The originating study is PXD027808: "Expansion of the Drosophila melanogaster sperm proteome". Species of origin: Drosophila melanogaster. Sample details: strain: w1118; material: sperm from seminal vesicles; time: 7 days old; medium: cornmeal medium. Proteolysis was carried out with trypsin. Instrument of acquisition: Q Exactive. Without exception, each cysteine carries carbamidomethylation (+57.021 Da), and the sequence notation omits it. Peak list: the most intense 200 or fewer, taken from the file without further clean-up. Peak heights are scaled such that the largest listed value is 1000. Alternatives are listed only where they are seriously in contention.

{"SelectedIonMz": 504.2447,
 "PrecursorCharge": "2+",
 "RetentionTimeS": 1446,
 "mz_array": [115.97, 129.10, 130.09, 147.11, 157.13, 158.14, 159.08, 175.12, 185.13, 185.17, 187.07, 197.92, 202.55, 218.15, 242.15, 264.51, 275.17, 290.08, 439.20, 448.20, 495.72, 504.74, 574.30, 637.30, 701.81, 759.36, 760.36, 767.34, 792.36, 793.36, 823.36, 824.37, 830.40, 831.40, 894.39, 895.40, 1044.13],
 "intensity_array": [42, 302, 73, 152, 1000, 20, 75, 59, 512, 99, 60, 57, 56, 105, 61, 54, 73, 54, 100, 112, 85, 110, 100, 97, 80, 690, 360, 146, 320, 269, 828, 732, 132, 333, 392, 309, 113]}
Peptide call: LAGENM(ox)TGAK
Reliability: 0.99
Modifications: oxidation on M6
Theoretical neutral mass: 1006.4753 Da
Cleavages seen: 7 of 9
Order taken from the database: N5-T7
Fragment assignments:
- y1-H2O, 129.10
- y1-NH3, 130.09
- y1, 147.11
- a2, 157.13
- a2 isotope, 158.14
- TG internal, 159.08
- b2, 185.13
- GE internal, 187.07
- y2, 218.15
- b3, 242.15
- y3, 275.17
- y6, 637.30
- y8-CH4SO, 759.36
- y8-CH4SO isotope, 760.36
- y8, 823.36
- y8 isotope, 824.37
- y9-CH4SO, 830.40
- y9, 894.39
- y9 isotope, 895.40